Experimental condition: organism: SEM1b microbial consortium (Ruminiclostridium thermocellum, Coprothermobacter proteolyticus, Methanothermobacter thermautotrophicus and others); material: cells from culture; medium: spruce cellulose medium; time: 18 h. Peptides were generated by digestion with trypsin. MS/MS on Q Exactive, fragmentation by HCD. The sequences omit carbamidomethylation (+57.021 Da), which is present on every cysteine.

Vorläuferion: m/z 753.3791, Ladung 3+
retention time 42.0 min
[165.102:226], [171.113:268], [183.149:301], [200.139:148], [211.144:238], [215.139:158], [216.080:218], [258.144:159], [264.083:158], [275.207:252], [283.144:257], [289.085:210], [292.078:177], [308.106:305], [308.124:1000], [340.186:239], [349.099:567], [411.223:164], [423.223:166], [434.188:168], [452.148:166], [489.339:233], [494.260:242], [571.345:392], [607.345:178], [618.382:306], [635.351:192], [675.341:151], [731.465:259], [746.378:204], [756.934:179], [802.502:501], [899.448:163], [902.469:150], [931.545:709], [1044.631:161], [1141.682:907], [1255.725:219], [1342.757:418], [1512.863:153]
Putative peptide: SGYFCMGISNPLEAIETLKK [99%]
Elemental formula: C100H160N24O31S2; Calculated mass: 2257.1123 Da; Bond coverage: 13 of 19; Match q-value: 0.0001; From protein: Stage 0 sporulation protein A homolog (Cthe_0725, A3DDD1); Position in protein: 34-53; Organism: Acetivibrio thermocellus; Neutral mass: 2257.115 Da; Residues whose order the peaks leave open: S1-Y3, C5-M6, G7-I8, T17-L18
Assignments:
171.113,int GI
183.149,int PL-28
211.144,int PL
215.139,int TL
258.144,int GIS
264.083,int CM-28
275.207,y2
292.078,int CM
308.106,int FC
308.124,b3
340.186,int PLE
349.099,int CMG
411.223,int PLEA
489.339,y4
571.345,y10(2+)
618.382,y5
731.465,y6
756.934,y14(2+)
802.502,y7
902.469,y16(2+)
931.545,y8
1044.631,y9
1141.682,y10
1255.725,y11
1342.757,y12
1512.863,y14